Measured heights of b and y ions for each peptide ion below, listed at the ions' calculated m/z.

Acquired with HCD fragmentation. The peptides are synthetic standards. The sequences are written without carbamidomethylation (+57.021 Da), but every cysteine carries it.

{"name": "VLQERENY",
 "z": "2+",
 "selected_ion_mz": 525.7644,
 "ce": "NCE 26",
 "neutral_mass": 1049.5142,
 "MZ": [182.081, 213.160, 296.124, 341.218, 419.688, 435.227, 476.230, 581.268, 626.362, 710.310, 755.405, 838.369, 869.448, 951.453],
 "intensity": [24, 35, 3, 7, 20, 6, 16, 7, 3, 27, 5, 100, 10, 17],
 "ion": ["y1", "b2", "y2", "b3", "y6++", "b7++", "y7++", "y4", "b5", "y5", "b6", "y6", "b7", "y7"]}

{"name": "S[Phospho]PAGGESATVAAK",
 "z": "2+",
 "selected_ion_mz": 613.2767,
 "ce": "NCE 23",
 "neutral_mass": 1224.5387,
 "MZ": [147.113, 218.150, 265.058, 289.187, 336.096, 388.255, 393.117, 450.138, 481.251, 489.303, 529.777, 560.340, 579.181, 647.372, 776.415, 833.436, 890.458, 937.366, 961.495, 1008.403],
 "intensity": [4, 7, 14, 12, 32, 2, 7, 1, 9, 4, 18, 5, 5, 17, 10, 25, 100, 1, 16, 2],
 "ion": ["y1", "y2", "b2", "y3", "b3", "y4", "b4", "b5", "y11++", "y5", "y12++", "y6", "b6", "y7", "y8", "y9", "y10", "b10", "y11", "b11"]}

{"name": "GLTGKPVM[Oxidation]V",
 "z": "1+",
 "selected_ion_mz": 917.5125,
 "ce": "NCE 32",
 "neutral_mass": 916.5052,
 "MZ": [171.113, 265.122, 272.160, 329.182, 364.190, 457.277, 461.243, 554.330, 589.338, 646.359, 653.398, 747.407, 800.433],
 "intensity": [10, 50, 16, 14, 8, 22, 100, 14, 11, 12, 24, 10, 7],
 "ion": ["b2", "y2", "b3", "b4", "y3", "b5", "y4", "b6", "y5", "y6", "b7", "y7", "b8"]}